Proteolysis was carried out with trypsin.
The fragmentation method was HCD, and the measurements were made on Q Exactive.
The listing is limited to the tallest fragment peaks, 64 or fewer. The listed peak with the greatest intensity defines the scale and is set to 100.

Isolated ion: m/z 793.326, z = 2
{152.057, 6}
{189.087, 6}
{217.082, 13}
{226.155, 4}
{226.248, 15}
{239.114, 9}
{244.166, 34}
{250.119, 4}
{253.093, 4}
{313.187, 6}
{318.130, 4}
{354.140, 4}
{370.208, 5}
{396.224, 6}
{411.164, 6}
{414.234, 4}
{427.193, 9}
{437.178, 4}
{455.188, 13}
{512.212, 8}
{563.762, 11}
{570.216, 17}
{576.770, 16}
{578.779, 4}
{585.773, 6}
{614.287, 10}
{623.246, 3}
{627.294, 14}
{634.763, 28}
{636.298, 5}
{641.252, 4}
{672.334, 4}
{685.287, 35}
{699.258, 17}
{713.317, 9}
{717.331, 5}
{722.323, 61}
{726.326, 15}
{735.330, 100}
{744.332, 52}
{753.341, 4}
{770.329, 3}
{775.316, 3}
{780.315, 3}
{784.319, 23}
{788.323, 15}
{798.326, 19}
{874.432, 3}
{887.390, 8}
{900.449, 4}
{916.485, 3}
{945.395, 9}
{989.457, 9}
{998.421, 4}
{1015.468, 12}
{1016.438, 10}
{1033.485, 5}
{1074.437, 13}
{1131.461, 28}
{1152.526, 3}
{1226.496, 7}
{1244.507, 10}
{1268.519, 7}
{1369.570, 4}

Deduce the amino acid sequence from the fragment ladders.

Precursor m/z = 793.326, charge = 2+, neutral mass = 1584.637 Da.

y series, C-terminal end first, starting from the mass of water plus a proton (19.018):
y2 244.166: +225.148 = maybe K + P; order not shown
y3 411.164: +166.998 = S(+79.97)
y4 512.212: +101.048 = T
y5 641.252: +129.040 = E
y6 788.323: +147.071 = F
y7 887.390: +99.067 = V
y8 1016.438: +129.048 = E
y9 1131.461: +115.023 = D
y10 1268.519: +137.058 = H
y11 1369.570: +101.051 = T
Last y -> MH+ (whole peptide): 216.07 = maybe D + T, or E + S; order not shown

The b ions, taken from the N-terminus, build up from a proton (1.007):
b2 217.082: +216.075 = maybe D + T, or E + S; order not shown
b3 318.130: +101.048 = T
b4 455.188: +137.058 = H
b5 570.216: +115.028 = D
b6 699.258: +129.042 = E
b7 798.326: +99.068 = V
b8 945.395: +147.069 = F
b9 1074.437: +129.042 = E

Reading, N- to C-terminus: [gap 216.075]THDEVFETS(ph)[gap 225.148] (unresolved stretches are given as masses).

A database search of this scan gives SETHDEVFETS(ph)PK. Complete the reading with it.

Gap 216.075 -> SE (216.075)
Gap 225.148 -> PK (225.148)
Peptide mass: 1584.634 Da (calculated).

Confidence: confident, 99%
Annotation: 744.332 precursor-H3PO4(2+); 685.287 y11(2+); 244.166 y2; 1131.461 y9; 634.763 y10(2+); 784.319 precursor-H2O(2+); 798.326 b7; 699.258 b6; 570.216 b5; 788.323 y6; 455.188 b4; 217.082 b2; 1074.437 b9; 1016.438 y8; 1244.507 b11-H3PO4; 945.395 b8; 239.114 internal TH; 427.193 a4; 512.212 y4; 887.390 y7; 1268.519 y10; 189.087 a2; 411.164 y3; 585.773 y10-H3PO4(2+); 313.187 y3-H3PO4; 636.298 y11-H3PO4(2+); 1033.485 y9-H3PO4; 226.155 y2-H2O; 354.140 internal THD; 437.178 b4-H2O; 414.234 y4-H3PO4; 998.421 y8-H2O; 641.252 y5; 253.093 internal HD; 1369.570 y11; 318.130 b3; 770.329 a7; 623.246 y5-H2O; 780.315 b7-H2O